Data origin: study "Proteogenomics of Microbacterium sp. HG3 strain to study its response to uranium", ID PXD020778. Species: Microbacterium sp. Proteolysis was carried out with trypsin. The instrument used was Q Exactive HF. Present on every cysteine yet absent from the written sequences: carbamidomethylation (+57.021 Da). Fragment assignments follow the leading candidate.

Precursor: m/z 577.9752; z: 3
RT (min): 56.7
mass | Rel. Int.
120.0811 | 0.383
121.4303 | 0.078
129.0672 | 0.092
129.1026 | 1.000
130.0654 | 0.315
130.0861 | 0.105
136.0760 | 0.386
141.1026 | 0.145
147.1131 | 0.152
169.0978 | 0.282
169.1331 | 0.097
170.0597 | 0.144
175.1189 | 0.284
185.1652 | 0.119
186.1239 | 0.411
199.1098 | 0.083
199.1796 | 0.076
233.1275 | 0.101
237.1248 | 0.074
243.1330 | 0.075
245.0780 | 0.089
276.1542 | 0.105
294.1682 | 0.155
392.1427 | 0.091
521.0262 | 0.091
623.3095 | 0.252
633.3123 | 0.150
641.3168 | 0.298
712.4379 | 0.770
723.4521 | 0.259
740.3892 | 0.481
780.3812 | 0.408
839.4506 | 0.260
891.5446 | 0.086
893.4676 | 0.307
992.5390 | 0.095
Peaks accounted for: y1 147.1131, y2 276.1542, y5 633.3123, y6 780.3812, y7 893.4676, y8 992.5390, b2 294.1682, b5 641.3168, b6 740.3892, b7 839.4506, y1-H2O 129.1026, y1-NH3 130.0861, b5-H2O 623.3095, internal EI 243.1330, internal DE 245.0780, F immonium 120.0811, Y immonium 136.0760
Possible peptides:
#1 RHPYSVVLFDEIEK (0.99)
Elemental formula: C80H122N20O23
Error: +2.7 ppm
Cleavages seen: 8 of 13
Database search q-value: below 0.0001
Protein: Chaperone protein ClpB (clpB_1, A0A4Y4B7Q1)
Residues: 676-689